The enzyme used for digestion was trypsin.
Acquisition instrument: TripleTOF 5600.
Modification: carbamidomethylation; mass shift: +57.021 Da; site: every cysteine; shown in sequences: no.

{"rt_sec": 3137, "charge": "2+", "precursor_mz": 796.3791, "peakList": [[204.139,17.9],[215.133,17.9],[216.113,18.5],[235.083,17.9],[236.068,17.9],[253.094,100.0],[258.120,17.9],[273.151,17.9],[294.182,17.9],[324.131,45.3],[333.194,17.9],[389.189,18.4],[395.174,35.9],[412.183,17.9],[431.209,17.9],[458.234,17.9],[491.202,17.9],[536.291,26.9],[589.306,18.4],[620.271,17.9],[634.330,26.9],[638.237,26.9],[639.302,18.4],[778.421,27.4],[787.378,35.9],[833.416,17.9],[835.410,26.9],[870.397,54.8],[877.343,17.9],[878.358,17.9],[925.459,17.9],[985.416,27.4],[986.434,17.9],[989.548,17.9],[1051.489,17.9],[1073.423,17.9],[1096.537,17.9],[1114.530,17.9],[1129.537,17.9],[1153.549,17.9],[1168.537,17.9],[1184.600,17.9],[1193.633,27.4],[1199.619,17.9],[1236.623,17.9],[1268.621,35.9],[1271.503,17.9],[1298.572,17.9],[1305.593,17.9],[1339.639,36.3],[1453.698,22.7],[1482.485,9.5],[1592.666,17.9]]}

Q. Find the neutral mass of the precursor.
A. Neutral mass = 2 × (m/z − 1.00728) = 1590.744 Da.

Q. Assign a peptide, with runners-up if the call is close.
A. HDAATNFIDAGNAFK - 98%

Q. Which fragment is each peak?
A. {"b2-H2O+": 235.083, "b2+": 253.094, "y2+": 294.182, "b3+": 324.131, "b4+": 395.174, "y5+": 536.291, "precursor-H2O++": 787.378, "b8+": 870.397, "y10+": 1096.537, "y12+": 1268.621, "b13+": 1298.572, "y13+": 1339.639}

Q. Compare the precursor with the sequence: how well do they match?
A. Since the calculated m/z is 796.3786, the error works out to +0.6 ppm.

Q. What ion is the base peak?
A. The peak at m/z 253.094 is b2+: the first 2 residues (HD), charge 1+.

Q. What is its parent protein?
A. N-ethylmaleimide-sensitive factor attachment protein, alpha b (napab, A0A8K9XIG2), residues 79 to 93.

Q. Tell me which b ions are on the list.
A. b2, b3, b4, b8 and b13.